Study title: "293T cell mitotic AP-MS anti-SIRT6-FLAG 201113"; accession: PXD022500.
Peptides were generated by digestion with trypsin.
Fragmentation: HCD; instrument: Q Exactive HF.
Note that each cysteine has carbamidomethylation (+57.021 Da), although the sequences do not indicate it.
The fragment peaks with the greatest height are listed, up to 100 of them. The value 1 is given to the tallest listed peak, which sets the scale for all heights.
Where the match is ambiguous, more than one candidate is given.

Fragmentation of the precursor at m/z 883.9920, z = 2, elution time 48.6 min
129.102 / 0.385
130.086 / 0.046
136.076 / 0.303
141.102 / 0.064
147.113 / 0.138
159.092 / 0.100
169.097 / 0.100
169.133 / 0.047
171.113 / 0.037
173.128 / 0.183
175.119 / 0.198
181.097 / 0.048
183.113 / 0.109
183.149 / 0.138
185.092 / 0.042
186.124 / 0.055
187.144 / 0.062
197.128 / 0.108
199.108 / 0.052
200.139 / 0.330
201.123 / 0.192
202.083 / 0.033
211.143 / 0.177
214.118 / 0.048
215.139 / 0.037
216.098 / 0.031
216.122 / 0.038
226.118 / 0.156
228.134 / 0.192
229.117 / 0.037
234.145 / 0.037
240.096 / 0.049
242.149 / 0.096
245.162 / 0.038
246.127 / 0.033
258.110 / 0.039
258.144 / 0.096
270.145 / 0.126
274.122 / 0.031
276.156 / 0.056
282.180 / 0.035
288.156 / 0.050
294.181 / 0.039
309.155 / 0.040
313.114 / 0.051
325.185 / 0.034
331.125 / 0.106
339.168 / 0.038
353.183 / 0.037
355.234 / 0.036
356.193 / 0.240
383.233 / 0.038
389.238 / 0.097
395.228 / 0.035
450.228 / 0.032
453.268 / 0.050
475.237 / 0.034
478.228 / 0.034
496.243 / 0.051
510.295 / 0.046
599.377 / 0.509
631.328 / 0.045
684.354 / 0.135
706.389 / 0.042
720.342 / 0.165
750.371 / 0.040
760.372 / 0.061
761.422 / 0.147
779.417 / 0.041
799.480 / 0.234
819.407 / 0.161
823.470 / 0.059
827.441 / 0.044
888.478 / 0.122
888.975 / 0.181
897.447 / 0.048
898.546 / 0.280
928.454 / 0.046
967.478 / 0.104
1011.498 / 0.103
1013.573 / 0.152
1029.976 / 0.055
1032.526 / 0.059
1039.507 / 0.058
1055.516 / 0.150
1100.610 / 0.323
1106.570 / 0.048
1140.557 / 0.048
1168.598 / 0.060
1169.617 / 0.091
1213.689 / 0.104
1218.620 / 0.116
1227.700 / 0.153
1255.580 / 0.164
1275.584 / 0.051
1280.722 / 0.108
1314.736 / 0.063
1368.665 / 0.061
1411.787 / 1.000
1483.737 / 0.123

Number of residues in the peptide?
Its length is 16 residues.

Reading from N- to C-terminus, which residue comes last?
R, arginine.

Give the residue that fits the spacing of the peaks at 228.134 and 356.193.
The observed gap, 128.059, agrees with the residue mass of glutamine (Q), 128.059.

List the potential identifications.
NLQPTLSDVGNQVLLR 99%

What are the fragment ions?
175.119,y1+
200.139,a2+
228.134,b2+
339.168,b3-NH3+
356.193,b3+
761.422,y14-H2O++
799.480,y7+
898.546,y8+
1013.573,y9+
1100.610,y10+
1213.689,y11+
1314.736,y12+
1411.787,y13+

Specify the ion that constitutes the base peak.
The peak at m/z 1411.787 comes from y13+, that is, the last 13 residues (PTLSDVGNQVLLR), charge 1+.

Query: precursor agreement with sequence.
The deviation from the calculated m/z of 883.9916 is +0.5 ppm.

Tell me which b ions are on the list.
b2 and b3.

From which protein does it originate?
DNA helicase MCM9 (MCM9, Q9NXL9), residues 533 to 548.